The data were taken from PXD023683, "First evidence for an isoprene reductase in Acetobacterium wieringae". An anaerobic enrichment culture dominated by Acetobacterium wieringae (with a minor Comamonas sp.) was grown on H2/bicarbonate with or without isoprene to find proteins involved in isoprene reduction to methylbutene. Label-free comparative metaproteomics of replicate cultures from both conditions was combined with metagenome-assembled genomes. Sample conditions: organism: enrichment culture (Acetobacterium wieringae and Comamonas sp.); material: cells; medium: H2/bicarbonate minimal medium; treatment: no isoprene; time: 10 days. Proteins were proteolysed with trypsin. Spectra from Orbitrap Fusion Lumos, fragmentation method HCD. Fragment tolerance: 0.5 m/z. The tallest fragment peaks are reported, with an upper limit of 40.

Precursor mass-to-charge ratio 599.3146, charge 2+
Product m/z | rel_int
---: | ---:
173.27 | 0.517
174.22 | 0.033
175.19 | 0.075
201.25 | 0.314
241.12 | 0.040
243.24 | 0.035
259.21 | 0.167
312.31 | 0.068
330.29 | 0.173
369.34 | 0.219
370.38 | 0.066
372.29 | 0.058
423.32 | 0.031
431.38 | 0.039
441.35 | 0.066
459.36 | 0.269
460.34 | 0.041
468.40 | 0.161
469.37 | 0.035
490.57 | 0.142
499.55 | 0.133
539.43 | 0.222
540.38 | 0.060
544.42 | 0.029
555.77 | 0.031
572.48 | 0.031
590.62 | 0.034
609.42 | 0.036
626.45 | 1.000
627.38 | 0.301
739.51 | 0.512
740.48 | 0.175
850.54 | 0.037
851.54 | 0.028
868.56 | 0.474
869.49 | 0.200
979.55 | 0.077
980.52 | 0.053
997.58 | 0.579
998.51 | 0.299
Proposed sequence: SLEEISAVGHR
Est. probability: 0.99
Other contenders: none
Mods: none; Precursor mass error: -0.3 ppm; Intensity explained: 91%; Neutral mass: 1196.615 Da
Fragment annotation: 173.27: a2, 175.19: y1, 201.25: b2, 330.29: b3, 369.34: y3, 431.38: a4, 441.35: b4-H2O, 459.36: b4, 460.34: b4 M+1, 468.40: y4, 469.37: y4 M+1, 490.57: y9-H2O^2, 499.55: y9^2, 539.43: y5, 540.38: y5 M+1, 544.42: a5, 572.48: b5, 590.62: precursor-H2O^2, 609.42: y6-NH3, 626.45: y6, 627.38: y6 M+1, 739.51: y7, 740.48: y7 M+1, 850.54: y8-H2O, 868.56: y8, 869.49: y8 M+1, 979.55: y9-H2O, 997.58: y9, 998.51: y9 M+1